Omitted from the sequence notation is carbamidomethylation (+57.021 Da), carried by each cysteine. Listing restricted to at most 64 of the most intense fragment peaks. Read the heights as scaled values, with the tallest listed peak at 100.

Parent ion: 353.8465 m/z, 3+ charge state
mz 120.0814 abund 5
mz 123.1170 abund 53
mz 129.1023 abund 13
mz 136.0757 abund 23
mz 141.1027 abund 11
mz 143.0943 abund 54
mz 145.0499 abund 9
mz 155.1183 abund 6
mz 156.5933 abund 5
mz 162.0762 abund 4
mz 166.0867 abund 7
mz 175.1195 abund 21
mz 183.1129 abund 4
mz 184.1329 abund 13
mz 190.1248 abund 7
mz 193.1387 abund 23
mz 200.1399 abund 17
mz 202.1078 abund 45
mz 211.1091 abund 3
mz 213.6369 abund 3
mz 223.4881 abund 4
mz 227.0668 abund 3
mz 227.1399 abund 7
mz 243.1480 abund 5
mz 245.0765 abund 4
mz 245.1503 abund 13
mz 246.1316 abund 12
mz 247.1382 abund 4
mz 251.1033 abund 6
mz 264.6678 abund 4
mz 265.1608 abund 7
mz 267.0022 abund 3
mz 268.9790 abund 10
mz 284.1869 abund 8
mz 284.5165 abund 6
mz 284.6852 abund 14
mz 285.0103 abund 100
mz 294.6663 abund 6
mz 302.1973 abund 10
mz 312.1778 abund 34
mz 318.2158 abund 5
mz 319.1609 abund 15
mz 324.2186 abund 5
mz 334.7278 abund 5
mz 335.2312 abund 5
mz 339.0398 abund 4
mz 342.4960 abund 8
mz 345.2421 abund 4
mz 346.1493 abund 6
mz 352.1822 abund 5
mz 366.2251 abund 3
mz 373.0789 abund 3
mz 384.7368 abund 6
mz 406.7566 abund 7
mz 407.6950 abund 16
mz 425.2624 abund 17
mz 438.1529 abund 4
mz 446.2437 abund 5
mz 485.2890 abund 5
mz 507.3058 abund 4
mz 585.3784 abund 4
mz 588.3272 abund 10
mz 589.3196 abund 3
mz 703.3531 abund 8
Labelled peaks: {"175.1195": "y(1) +R", "312.1778": "y(2) +H", "156.5933": "y(2) 2+", "425.2624": "y(3) +I", "588.3272": "y(4) +Y", "294.6663": "y(4) 2+", "703.3531": "y(5) +D", "352.1822": "y(5) 2+", "407.6950": "y(6)-H2O 2+", "211.1091": "b(2)-NH3", "200.1399": "a(2)", "136.0757": "imm(Y)"}
Suggested sequence: NIEDYIHR
Posterior probability: 99%
Also possible: n/a
Mods: none
Calculated mass: 1058.5145 Da
Matched intensity: 22%
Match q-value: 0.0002
From protein: Probable ATP-dependent RNA helicase DDX23 (DDX23, Q9BUQ8)
Taxon: Homo sapiens
Residues whose order the peaks leave open: N1-E3

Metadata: Organism of origin: Homo sapiens. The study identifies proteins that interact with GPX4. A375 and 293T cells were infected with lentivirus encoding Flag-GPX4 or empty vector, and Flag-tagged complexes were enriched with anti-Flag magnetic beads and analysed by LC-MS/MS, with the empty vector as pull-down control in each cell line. Sample conditions: strain: HEK293T; material: cell lysate; genotype: overexpression of Flag-GPX4; extract: anti-Flag immunoprecipitation. The proteins were cleaved with trypsin. Recorded with HCD fragmentation (instrument: LTQ Orbitrap).